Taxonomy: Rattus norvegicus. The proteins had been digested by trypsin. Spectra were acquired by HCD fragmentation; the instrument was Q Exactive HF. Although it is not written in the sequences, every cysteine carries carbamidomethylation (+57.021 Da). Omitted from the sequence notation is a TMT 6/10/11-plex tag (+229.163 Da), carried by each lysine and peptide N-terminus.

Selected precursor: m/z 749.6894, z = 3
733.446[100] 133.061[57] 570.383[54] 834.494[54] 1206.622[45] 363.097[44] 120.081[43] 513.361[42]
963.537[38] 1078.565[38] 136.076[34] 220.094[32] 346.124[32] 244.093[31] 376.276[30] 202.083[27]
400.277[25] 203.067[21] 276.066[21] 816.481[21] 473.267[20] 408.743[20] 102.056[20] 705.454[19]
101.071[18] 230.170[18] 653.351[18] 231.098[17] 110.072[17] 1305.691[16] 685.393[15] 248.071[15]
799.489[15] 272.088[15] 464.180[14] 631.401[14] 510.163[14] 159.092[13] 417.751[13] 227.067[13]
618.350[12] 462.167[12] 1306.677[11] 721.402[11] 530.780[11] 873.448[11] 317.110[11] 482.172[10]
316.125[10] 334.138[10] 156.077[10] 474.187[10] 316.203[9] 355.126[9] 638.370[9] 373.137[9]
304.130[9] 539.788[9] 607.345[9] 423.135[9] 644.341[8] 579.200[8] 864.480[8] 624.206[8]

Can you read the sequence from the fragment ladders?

Neutral mass 2246.046 Da (precursor m/z 749.6894, 3+).

y ladder, starting at 19.018 for water plus a proton, read from the C-terminus:
y1 133.061: +114.043 = N
y2 220.094: +87.033 = S
y3 334.138: +114.044 = N
What is left from the last y ion to MH+: 1912.92 = a gap, not read here

b ions read from the N-terminal end; the starting point is a proton (1.007):
b2 400.277: +399.270 = possibly A + V, or G + L/I, after taking off the terminal +229.16
b3 513.361: +113.084 = L/I
b4 570.383: +57.022 = G
b5 733.446: +163.063 = Y
b6 834.494: +101.048 = T
b7 963.537: +129.043 = E
b8 1078.565: +115.028 = D
b9 1206.622: +128.057 = Q
b10 1305.691: +99.069 = V

Between the cleavages of b 1305.691 and y 334.138, by the precursor mass: 608.23 = a gap, not read here

That gives [gap 399.270]LGYTEDQV[gap 608.23]NSN; these steps do not settle the rest. Mass does not tell L from I, so L stands for either.

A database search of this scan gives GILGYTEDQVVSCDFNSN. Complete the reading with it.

Gap 399.270 -> [TMT6plex]-GI (399.268)
Gap 608.23 -> VSC[Carbamidomethyl]DF (608.226)
Whole peptide: calculated 2246.036 Da, measured 2246.046.

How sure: confident
Assigned peaks: y1 at 133.061 | y2 at 220.094 | y3 at 334.138 | b2 at 400.277 | b3 at 513.361 | b4 at 570.383 | b5 at 733.446 | b6 at 834.494 | b7 at 963.537 | b8 at 1078.565 | b9 at 1206.622 | b10 at 1305.691 | y2-H2O at 202.083 | y2-NH3 at 203.067 | y3-H2O at 316.125 | y3-NH3 at 317.110 | y4-NH3 at 464.180 | b6-H2O at 816.481 | a5 at 705.454 | internal-TE at 231.098 | internal-DQ at 244.093 | internal-SC at 248.071 | internal-CD at 276.066 | internal-TED at 346.124 | internal-EDQ-H2O at 355.126 | internal-SCD at 363.097 | internal-EDQ at 373.137 | internal-CDF at 423.135 | internal-VSCD at 462.167 | internal-TEDQ at 474.187 | internal-SCDF at 510.163 | imm. Q at 101.071 | imm. E at 102.056 | imm. F at 120.081 | imm. Y at 136.076 | whole tag at 230.170